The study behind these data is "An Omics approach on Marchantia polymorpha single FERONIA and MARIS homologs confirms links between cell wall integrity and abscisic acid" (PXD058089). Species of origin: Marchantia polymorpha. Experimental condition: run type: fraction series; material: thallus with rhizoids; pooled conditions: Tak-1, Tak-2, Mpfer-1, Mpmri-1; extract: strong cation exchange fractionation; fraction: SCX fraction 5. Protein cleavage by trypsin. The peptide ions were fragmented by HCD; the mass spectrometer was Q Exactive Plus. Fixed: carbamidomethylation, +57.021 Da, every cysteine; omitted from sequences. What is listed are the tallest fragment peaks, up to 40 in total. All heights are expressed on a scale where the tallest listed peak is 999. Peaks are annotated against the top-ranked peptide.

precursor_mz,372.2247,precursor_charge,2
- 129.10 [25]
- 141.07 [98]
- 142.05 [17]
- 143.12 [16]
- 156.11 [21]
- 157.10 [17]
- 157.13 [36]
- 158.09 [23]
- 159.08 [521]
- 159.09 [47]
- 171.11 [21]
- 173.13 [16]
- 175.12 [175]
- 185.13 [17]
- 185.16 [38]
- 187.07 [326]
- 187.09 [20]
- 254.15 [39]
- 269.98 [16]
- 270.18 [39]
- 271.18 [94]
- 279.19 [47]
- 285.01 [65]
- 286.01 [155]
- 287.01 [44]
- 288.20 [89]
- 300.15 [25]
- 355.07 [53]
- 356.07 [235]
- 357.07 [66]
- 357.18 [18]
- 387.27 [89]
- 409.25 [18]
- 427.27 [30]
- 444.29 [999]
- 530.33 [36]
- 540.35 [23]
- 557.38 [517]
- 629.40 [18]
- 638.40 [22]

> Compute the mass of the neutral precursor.
It is 742.435 Da, since (m/z − 1.00728) × 2 gives that value.

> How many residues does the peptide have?
Residue count: 7.

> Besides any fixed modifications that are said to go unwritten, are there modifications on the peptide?
No, none to report.

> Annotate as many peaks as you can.
175.12  y1 +R
288.20  y2 +L
387.27  y3 +V
444.29  y4 +G
557.38  y5 +L
279.19  y5 2+
187.07  b2 +DA
300.15  b3 +L
357.18  b4 +G
158.09  y1-NH3
271.18  y2-NH3
427.27  y4-NH3
540.35  y5-NH3
159.08  a2
129.10  internal GV-CO
143.12  internal LG-CO
157.10  internal GV
157.13  internal AL-CO
171.11  internal LG
185.13  internal AL
270.18  internal LGV

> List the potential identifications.
1. DALGVLR - 99%

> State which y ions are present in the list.
y1, y2, y3, y4 and y5.

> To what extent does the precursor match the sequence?
Computed m/z 372.2241, giving +1.5 ppm error.

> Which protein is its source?
Histone-binding protein RBBP4-like N-terminal domain-containing protein (AXG93_3857s1280, A0A176W3B6), residues 154 to 160 (shared; other genes: 1).